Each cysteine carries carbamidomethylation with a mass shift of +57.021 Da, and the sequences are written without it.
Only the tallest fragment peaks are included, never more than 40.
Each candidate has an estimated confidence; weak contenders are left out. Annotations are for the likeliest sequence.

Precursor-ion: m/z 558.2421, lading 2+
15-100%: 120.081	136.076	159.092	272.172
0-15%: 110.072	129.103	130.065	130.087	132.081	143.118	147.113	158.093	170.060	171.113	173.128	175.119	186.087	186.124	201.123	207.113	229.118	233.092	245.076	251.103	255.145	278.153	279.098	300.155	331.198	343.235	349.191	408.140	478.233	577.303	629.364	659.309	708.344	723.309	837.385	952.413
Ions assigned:
y1-H2O: 129.103
y1-NH3: 130.087
immonium Y: 136.076
y1: 147.113
a2: 251.103
y2: 278.153
b2: 279.098
VEA internal: 300.155
y3: 349.191
b3: 408.140
y4: 478.233
y5: 577.303
y6: 708.344
y7: 837.385
y8: 952.413
Proposed peptide: YDEMVEAMK (99%)
Mods: none
Chemical formula: C47H74N10O17S2
Theoretical neutral mass: 1114.4675 Da
Precursor mass error: +1.9 ppm
Bond coverage: 8 of 8
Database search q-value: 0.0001
Measured neutral mass: 1114.470 Da

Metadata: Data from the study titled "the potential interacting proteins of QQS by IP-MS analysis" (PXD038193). The specimen is from Arabidopsis thaliana. Experimental condition: material: anthers; time: flower stage 12-15; genotype: QQS overexpression (35S:QQS-GFP); extract: anti-GFP immunoprecipitation. Proteolysis was carried out with trypsin. MS instrument: LTQ | fragmentation: HCD.